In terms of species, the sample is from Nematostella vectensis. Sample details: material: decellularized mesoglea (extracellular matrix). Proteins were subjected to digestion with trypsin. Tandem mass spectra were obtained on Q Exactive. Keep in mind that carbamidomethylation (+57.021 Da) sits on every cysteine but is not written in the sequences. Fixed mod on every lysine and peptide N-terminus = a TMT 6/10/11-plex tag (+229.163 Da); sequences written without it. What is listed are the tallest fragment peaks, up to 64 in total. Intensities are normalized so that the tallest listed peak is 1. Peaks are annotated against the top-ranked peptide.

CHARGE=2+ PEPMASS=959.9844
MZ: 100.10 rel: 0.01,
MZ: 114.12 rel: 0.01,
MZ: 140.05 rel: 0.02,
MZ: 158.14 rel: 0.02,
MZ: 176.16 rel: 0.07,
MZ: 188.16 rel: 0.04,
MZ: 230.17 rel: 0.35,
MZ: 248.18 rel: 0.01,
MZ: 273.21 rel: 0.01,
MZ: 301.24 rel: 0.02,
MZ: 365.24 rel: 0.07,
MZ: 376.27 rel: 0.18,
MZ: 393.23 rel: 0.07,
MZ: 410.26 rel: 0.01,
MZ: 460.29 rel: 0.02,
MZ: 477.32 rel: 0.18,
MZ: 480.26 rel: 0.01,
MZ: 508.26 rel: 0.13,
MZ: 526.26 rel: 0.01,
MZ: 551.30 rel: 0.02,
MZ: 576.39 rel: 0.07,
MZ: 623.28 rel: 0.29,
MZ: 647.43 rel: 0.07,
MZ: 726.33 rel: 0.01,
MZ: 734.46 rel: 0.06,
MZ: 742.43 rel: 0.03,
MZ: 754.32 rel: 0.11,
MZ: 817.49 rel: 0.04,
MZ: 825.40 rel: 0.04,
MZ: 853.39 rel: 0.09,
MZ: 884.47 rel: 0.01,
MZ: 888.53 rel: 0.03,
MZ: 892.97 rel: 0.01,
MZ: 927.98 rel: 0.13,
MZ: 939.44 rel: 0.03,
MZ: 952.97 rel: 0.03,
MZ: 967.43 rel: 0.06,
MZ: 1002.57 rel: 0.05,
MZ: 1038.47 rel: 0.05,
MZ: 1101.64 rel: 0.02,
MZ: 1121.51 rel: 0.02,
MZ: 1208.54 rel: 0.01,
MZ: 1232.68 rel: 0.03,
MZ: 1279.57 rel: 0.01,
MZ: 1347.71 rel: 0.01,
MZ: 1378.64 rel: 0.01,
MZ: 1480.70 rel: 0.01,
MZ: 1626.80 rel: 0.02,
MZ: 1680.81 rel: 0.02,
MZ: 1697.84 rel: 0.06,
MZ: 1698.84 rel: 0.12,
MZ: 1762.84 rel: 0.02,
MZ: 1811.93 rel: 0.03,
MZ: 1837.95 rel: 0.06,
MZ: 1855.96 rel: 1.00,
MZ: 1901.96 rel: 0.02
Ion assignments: y1 +K = 376.27; y2 +T = 477.32; y3 +V = 576.39; y4 +A = 647.43; y5 +S = 734.46; b1 +Y = 393.23; b2 +D = 508.26; b3 +D = 623.28; b4 +M = 754.32; b5 +V = 853.39; b6 +N = 967.43; b7 +A = 1038.47; y2-NH3 = 460.29; y6-CH4SO = 817.49; y7-CH4SO = 888.53; y8-CH4SO = 1002.57; y9-CH4SO = 1101.64; y10-CH4SO = 1232.68; y11-CH4SO = 1347.71; b8-CH4SO = 1121.51; b9-CH4SO = 1208.54; b10-CH4SO = 1279.57; b11-CH4SO = 1378.64; a1 = 365.24; a2 = 480.26; a4 = 726.33; a5 = 825.40; a6 = 939.44; precursor-CH4SO²⁺ = 927.98; tag ion = 230.17
Call: YDDMVNAM(+15.99)SAVTK (confidence 0.99)
Modified residues: oxidation on M8
Elemental formula: C76[13C]8H137N17[15N]2O27S2
Theoretical neutral mass: 1917.9582 Da
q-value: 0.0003
Protein: 14-3-3 domain-containing protein (NEMVEDRAFT_v1g165473, A7S252)
Neutral mass: 1917.954 Da